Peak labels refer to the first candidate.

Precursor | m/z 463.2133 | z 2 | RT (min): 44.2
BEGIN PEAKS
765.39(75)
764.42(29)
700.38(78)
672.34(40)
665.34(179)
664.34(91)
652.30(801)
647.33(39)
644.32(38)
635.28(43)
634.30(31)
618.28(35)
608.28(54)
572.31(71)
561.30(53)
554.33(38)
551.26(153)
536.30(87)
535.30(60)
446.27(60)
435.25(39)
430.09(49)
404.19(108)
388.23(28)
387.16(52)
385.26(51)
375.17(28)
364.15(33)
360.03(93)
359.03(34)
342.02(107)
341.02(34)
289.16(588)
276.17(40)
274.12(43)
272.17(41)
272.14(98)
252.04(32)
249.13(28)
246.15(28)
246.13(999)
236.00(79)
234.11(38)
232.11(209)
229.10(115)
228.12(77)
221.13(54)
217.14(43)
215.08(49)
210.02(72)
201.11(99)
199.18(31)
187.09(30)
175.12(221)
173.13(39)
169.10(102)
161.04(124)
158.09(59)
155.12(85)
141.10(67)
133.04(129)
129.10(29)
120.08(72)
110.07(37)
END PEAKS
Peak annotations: 175.12 y1 +R, 289.16 y2 +N, 404.19 y3 +D, 551.26 y4 +F, 652.30 y5 +T, 765.39 y6 +I, 274.12 b2 +C(cam)I, 375.17 b3 +T, 158.09 y1-NH3, 272.14 y2-NH3, 387.16 y3-NH3, 634.30 y5-H2O, 635.28 y5-NH3, 133.04 a1, 246.13 a2, 221.13 int(TF-CO), 249.13 int(TF), 364.15 int(TFD), 120.08 immonium F
Candidate sequences:
1) C(cam)ITFDNR 0.99
Modifications: carbamidomethylation on C1 | Chemical formula: C38H60N12O13S | Calculated monoisotopic mass: 924.4124 Da | Mass error: -0.3 ppm | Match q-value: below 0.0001 | Protein match: Putative non-heme bromoperoxidase BpoC (bpoC, P9WNH1) | Protein positions: 43-49 | Precursor neutral mass: 924.412 Da

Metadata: Sample from Mycobacterium tuberculosis H37Rv. Enzyme used for proteolysis: trypsin. Instrument: Orbitrap Eclipse.